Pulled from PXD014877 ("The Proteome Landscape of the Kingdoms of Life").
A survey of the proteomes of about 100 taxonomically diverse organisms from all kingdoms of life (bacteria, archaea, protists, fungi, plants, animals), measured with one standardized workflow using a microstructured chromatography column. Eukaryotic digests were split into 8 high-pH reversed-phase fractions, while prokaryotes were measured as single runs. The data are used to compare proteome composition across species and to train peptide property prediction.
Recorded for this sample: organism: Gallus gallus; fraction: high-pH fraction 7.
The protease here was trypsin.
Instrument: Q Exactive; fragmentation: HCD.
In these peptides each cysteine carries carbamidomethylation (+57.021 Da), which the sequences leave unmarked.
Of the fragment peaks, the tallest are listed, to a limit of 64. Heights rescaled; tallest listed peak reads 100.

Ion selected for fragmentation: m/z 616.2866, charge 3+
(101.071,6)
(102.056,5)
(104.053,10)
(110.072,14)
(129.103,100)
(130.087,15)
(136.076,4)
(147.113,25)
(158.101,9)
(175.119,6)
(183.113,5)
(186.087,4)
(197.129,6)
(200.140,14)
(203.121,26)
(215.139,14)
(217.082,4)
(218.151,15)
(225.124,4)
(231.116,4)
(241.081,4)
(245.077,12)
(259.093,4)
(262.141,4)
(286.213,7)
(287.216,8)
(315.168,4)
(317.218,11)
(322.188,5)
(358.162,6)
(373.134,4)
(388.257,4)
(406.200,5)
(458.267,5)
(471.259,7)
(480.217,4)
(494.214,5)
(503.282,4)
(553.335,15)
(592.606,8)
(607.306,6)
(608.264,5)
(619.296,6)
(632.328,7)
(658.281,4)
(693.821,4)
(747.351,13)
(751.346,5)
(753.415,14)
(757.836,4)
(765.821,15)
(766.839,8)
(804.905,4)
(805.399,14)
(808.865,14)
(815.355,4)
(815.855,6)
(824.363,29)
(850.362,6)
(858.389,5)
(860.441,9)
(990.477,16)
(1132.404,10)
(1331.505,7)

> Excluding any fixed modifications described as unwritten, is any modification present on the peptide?
Negative.

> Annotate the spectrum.
Q immonium 101.07, E immonium 102.06, H immonium 110.07, y1-H2O 129.10, y1-NH3 130.09, Y immonium 136.08, y1 147.11, b2-NH3 183.11, b2 200.14, y2 218.15, b3 315.17, y3 317.22, int LDE 358.16, int DEQ 373.13, b8²⁺ 494.21, y5 503.28, y15³⁺ 592.61, b10²⁺ 608.26, y6 632.33, y12-NH3²⁺ 693.82, y7 747.35, y13-H2O²⁺ 757.84, b13²⁺ 765.82, y13²⁺ 766.84, b14²⁺ 815.36, y14-NH3²⁺ 815.86, y14²⁺ 824.36, b7 850.36, y8 860.44

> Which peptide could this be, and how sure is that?
1. AKDEQYDHLDEADVAK (confidence 0.99)